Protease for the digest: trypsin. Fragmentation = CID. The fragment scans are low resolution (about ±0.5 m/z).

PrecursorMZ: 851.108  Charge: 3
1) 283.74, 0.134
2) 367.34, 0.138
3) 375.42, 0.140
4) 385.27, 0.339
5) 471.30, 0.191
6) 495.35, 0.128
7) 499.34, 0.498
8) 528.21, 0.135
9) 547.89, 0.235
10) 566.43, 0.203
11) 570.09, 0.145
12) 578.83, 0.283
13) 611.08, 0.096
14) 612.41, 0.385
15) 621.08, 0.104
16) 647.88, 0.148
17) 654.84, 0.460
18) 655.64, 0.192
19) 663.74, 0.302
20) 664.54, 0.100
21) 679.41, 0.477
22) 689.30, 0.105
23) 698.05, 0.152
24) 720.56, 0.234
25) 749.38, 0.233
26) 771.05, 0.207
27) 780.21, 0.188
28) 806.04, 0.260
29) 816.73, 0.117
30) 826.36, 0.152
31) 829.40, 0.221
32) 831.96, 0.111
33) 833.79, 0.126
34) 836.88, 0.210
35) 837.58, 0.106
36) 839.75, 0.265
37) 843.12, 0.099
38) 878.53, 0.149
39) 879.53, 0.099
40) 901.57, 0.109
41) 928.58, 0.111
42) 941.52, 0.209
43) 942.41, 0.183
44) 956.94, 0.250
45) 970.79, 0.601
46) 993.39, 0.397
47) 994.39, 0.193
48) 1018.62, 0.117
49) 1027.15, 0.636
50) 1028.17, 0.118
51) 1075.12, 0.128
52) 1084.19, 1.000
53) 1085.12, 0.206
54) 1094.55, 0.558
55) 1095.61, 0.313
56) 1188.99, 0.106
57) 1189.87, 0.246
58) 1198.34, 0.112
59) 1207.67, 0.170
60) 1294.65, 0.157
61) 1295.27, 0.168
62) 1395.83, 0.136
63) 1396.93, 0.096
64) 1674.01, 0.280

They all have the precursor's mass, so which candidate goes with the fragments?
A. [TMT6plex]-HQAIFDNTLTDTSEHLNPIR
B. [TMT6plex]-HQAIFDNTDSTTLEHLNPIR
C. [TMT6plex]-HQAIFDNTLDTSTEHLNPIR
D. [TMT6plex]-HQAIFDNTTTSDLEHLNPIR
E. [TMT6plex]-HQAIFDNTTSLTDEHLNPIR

Candidate E, [TMT6plex]-HQAIFDNTTSLTDEHLNPIR.

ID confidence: 0.99
Marked peaks: 283.74 (b3(2+)), 367.34 (b1 or y3-18), 375.42 (y6(2+)), 385.27 (y3), 471.30 (b6(2+)), 495.35 (b2), 499.34 (y4), 528.21 (b7(2+)), 547.89 (y9(2+)), 566.43 (b3), 578.83 (b8(2+)), 612.41 (y5), 647.88 (y11(2+)), 679.41 (b4), 720.56 (b11-18(2+)), 749.38 (y6 or y13(2+)), 771.05 (b12-18(2+)), 780.21 (b12(2+)), 806.04 (y14(2+)), 826.36 (b5), 837.58 (b13(2+)), 878.53 (y7), 879.53 (y7 M+1), 941.52 (b6), 970.79 (b15(2+)), 993.39 (y8 or y17(2+)), 1027.15 (b16(2+)), 1075.12 (b17-18(2+)), 1084.19 (b17(2+)), 1094.55 (y9), 1095.61 (y9 M+1), 1188.99 (b19(2+)), 1207.67 (y10), 1294.65 (y11), 1395.83 (y12), 1396.93 (y12 M+1)